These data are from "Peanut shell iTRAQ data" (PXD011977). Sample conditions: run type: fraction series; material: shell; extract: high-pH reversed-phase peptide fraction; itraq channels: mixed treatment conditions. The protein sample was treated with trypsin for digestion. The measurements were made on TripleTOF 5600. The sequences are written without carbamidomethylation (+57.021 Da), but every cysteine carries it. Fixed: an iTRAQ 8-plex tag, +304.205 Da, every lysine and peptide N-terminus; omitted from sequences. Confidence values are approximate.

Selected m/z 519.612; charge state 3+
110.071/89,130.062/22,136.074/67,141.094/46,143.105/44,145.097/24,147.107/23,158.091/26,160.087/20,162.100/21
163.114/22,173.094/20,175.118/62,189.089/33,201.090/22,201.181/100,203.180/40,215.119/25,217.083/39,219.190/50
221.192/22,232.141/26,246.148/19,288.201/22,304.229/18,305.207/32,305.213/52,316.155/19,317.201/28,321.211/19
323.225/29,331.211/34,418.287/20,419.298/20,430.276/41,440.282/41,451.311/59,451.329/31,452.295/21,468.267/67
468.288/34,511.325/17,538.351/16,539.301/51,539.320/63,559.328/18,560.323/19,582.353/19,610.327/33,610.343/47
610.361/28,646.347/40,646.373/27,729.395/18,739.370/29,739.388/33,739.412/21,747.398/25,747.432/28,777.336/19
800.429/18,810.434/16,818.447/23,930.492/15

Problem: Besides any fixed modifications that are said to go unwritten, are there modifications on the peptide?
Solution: No, none.

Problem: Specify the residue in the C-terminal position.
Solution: That is arginine (R).

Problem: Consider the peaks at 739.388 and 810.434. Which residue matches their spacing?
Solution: The gap equals 71.046 and corresponds to alanine (A), which has a residue mass of 71.037.

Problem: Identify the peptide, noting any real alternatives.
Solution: YAAEATSEVVGR
Certainty: 99%

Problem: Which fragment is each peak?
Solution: 136.074 [immonium Y], 158.091 [y1-NH3], 175.118 [y1], 232.141 [y2], 305.213 [cleaved tag], 331.211 [y3], 430.276 [y4], 440.282 [a1], 468.267 [b1], 511.325 [a2], 539.320 [b2], 559.328 [y5], 582.353 [a3], 610.343 [b3], 646.347 [y6], 729.395 [y7-H2O], 739.388 [b4], 747.398 [y7], 800.429 [y8-H2O], 810.434 [b5], 818.447 [y8]